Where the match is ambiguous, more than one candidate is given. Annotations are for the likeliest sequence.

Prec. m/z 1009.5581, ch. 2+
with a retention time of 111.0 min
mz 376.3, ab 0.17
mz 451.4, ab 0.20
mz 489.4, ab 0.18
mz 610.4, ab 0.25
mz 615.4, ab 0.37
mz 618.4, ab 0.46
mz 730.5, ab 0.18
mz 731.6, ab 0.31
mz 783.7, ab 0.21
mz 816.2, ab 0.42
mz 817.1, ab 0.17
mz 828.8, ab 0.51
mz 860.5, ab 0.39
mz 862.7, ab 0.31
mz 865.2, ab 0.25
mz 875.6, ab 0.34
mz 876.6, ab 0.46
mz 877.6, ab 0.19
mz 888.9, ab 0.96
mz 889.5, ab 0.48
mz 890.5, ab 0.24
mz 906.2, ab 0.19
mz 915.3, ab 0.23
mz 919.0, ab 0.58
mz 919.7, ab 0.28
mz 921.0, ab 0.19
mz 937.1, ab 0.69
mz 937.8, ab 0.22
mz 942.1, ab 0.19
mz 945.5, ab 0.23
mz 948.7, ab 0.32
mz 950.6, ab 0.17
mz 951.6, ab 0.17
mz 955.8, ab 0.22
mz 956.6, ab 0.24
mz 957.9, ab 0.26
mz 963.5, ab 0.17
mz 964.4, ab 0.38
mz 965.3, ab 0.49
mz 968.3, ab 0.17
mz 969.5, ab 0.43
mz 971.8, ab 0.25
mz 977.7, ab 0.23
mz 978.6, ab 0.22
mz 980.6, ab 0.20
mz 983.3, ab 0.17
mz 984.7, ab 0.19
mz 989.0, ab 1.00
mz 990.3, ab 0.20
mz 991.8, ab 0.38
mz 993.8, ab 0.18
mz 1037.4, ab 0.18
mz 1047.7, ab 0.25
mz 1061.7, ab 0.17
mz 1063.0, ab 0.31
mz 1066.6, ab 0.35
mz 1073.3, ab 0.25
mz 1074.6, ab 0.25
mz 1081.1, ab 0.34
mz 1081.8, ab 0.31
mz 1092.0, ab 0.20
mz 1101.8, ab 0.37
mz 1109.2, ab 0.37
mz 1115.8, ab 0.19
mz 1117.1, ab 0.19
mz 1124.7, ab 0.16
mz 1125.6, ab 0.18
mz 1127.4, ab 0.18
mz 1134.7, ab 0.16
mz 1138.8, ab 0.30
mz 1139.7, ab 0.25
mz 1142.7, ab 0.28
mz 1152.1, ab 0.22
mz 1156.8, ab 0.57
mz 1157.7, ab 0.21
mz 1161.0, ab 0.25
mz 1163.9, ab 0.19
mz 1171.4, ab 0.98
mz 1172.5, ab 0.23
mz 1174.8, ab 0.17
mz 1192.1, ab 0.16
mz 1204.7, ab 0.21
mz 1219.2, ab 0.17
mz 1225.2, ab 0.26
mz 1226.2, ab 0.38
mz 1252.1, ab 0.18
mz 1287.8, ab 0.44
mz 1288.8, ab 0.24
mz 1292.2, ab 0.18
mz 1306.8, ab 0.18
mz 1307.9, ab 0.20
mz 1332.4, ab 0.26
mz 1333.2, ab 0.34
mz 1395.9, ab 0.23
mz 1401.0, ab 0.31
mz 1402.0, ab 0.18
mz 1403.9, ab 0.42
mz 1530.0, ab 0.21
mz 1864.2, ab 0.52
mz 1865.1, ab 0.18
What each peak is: 615.4: y(5), 730.5: y(6), 971.8: y(8), 1156.8: y(10), 1287.8: y(11), 1401.0: y(12), 1530.0: y(13), 376.3: b(1), 489.4: b(2), 618.4: b(3), 731.6: b(4), 862.7: b(5), 919.7: b(6), 1047.7: b(7), 1403.9: b(10), 1138.8: y(10)-H2O, 1142.7: b(8)-H2O, 1139.7: y(10)-H2O iso1, 1157.7: y(10) iso1, 1402.0: y(12) iso1
Best candidate: [TMTpro]-ALELMGQLQDQQALR
Est. probability: 0.99
PTMs: a TMTpro tag on the N-terminus | Matched intensity: 20% | Cleavages seen: 9 of 14 | Protein: Huntingtin-interacting protein 1-related protein (HIP1R, O75146) | Species: Homo sapiens | Precursor neutral mass: 2017.102 Da | Order not shown by the fragments: L8-Q9, Q11-R15

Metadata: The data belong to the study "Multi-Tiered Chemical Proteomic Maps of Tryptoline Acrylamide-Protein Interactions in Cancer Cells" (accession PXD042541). Source organism: Homo sapiens. Experimental condition: strain: Ramos; material: cells. The sample was digested using trypsin. Fragment ions were generated by CID. Fragment masses are of low resolution, good to about 0.5 m/z.